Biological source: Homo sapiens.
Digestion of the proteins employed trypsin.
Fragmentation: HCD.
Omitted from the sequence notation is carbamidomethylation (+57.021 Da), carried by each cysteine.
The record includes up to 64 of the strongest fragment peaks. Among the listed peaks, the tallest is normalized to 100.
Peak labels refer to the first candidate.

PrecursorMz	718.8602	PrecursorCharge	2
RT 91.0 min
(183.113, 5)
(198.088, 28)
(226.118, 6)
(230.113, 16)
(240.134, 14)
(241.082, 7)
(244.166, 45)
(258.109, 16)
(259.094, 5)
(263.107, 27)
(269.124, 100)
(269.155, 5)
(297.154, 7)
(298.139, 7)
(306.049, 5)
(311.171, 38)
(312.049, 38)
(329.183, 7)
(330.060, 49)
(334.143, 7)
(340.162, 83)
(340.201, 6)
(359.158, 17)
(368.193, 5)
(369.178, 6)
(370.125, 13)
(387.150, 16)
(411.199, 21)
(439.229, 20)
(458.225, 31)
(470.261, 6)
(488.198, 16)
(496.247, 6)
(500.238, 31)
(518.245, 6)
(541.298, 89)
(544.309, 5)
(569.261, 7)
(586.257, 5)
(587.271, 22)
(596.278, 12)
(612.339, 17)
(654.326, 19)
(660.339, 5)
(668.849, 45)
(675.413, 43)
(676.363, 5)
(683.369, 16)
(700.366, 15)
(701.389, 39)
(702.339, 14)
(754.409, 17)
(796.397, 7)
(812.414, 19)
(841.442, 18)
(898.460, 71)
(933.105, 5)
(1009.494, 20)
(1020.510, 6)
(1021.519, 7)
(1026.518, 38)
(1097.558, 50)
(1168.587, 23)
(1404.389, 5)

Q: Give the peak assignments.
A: 244.166 [y2 +PK], 541.298 [y5 +PAE], 612.339 [y6 +A], 683.369 [y7 +A], 754.409 [y8 +A], 841.442 [y9 +S], 898.460 [y10 +G], 1026.518 [y11 +Q], 1097.558 [y12 +A], 1168.587 [y13 +A], 668.849 [y15++ +PA], 198.088 [b2 +[Carbamyl]-GP], 269.124 [b3 +A], 340.162 [b4 +A], 411.199 [b5 +A], 596.278 [b7 +QG], 1009.494 [y11-NH3], 660.339 [y15-NH3++], 230.113 [int. SAA], 240.134 [int. PAA], 298.139 [int. PAE], 311.171 [int. PAAA], 369.178 [int. APAE], 439.229 [int. PAAAQ]

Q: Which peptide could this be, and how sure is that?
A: [Carbamyl]-GPAAAQGSAAAPAEPK
Confidence in the match: 0.99

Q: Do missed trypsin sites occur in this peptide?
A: Count: 0.

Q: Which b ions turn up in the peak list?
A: b2, b3, b4, b5 and b7.

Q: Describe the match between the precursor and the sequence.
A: +0.2 ppm, based on a calculated m/z of 718.8601.